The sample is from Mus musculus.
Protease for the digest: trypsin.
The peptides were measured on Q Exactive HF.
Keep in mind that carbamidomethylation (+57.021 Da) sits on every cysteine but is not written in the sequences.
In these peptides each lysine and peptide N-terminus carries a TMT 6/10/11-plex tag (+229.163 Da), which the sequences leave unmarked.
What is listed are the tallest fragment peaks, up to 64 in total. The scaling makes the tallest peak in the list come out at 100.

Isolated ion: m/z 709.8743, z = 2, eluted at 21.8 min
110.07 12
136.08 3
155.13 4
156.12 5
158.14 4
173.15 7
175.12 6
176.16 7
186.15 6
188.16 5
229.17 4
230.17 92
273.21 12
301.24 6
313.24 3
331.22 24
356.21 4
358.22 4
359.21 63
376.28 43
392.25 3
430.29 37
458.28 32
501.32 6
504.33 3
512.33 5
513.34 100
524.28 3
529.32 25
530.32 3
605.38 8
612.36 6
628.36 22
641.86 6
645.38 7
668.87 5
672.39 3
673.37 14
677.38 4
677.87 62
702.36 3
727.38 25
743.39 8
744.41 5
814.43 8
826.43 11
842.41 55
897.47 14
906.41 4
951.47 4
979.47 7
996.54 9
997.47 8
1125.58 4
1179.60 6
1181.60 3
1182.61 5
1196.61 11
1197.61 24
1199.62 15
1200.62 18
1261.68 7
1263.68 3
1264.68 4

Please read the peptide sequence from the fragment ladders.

Charge 2+ and m/z 709.8743 put the neutral mass of the precursor at 1417.734 Da.

For the y series, read from the C-terminus and start from water plus a proton (19.018):
y1 376.28: +357.26 = K(+229.16)
y2 513.34: +137.06 = H
y3 628.36: +115.02 = D
y4 743.39: +115.03 = D
From the last y ion to the whole peptide (MH+): 675.35 = a stretch that the mass alone does not identify

b series | from N-terminus | start H+ (1.007):
b1 359.21: +358.20 = E with the terminal +229.16
b2 458.28: +99.07 = V
b3 529.32: +71.04 = A
b(n) 906.41: +377.09 = a stretch that the mass alone does not identify
Subtract the last b ion from the whole peptide (MH+, less water): 494.32 = possibly H + K(+229.16) (order not shown)

b 529.32 plus y 743.39 differs from the neutral mass plus two protons by 147.04 = M(+15.99)

The sequence assigned to this spectrum is EVAM[+15.9949]DDHK, and its computed mass is 1417.728 Da.

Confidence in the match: 98%
Peak annotations:
110.07	imm H
230.17	cleaved tag
331.22	a1
359.21	b1
376.28	y1
430.29	a2
458.28	b2
501.32	a3
513.34	y2
529.32	b3
612.36	b4-CH4SO
628.36	y3
677.87	p-CH4SO 2+
727.38	b5-CH4SO
743.39	y4
826.43	y5-CH4SO
842.41	b6-CH4SO
897.47	y6-CH4SO
906.41	b6
979.47	b7-CH4SO
996.54	y7-CH4SO